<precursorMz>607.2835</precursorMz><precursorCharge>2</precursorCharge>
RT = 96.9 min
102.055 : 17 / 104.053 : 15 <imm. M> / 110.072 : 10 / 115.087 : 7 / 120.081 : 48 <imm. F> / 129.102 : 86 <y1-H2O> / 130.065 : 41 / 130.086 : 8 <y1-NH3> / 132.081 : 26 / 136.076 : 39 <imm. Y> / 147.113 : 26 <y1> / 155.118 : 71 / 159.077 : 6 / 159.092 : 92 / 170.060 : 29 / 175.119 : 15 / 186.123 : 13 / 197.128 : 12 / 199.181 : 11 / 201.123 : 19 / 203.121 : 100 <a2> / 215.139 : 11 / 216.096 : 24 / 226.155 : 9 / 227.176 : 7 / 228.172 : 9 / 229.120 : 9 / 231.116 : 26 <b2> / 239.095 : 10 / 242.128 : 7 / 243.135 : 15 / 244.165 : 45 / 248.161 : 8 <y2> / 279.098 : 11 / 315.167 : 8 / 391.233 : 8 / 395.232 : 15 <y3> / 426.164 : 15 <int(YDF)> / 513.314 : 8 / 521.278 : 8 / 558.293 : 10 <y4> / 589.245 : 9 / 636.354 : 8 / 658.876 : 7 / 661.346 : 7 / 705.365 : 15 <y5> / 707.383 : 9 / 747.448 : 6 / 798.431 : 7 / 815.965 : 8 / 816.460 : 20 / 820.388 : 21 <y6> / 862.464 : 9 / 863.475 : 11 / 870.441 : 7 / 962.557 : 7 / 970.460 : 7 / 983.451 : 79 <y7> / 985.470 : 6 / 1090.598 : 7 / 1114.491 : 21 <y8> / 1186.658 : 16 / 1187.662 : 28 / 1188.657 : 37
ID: VMYDFYFTK, probability 99%
Molecular formula: C60H80N10O15S; Monoisotopic mass: 1212.5525 Da; Mass error: -0.1 ppm; Matched intensity: 41%; Bonds covered: 8 of 8; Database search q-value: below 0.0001

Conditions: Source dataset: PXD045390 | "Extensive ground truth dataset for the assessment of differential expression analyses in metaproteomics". Protein cleavage by trypsin. Spectra were acquired by HCD fragmentation; the instrument was Orbitrap Exploris 480.